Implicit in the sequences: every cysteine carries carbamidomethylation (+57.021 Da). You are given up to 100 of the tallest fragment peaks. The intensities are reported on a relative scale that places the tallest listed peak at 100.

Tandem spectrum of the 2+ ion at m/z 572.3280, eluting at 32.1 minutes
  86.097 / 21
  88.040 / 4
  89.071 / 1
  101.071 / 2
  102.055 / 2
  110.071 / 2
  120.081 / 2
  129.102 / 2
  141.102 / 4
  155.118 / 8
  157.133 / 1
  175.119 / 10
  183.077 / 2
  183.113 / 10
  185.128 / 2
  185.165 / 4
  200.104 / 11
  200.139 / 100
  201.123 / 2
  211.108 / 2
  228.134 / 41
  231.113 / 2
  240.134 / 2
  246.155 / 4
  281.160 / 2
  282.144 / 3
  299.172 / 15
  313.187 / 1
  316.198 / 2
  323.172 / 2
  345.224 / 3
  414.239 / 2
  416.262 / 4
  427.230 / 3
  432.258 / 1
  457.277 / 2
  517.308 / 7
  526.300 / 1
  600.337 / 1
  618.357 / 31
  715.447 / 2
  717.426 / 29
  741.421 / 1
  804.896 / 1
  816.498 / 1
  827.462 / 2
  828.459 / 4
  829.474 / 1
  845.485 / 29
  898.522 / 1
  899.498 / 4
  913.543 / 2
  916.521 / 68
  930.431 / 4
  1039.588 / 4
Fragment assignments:
y1 +R 175.119
y2 +A 246.155
y3 +V 345.224
y4 +A 416.262
y5 +T 517.308
y6 +T 618.357
y7 +V 717.426
y8 +Q 845.485
y9 +A 916.521
b2 +NI 228.134
b3 +A 299.172
b4 +Q 427.230
b5 +V 526.300
y8-NH3 828.459
y8-H2O 2+ 414.239
y9-NH3 899.498
b2-NH3 211.108
b3-H2O 281.160
b3-NH3 282.144
a2 200.139
internal-IA-CO 157.133
internal-VT-H2O 183.113
internal-IA 185.128
internal-AQ 200.104
internal-VT 201.123
internal-IAQ 313.187
immonium L/I 86.097
immonium Q 101.071
Candidate: NIAQVTTAVAR
Assignment confidence: 0.99
Also possible: none
Modifications: none
Backbone bonds with an ion: 9 of 10
Stretches of unproven order: N1-I2

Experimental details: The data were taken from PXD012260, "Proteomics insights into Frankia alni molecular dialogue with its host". The sample under study is from Frankia alni ACN14a. Recorded for this sample: strain: ACN14a. The protease here was trypsin. Instrument | Q Exactive.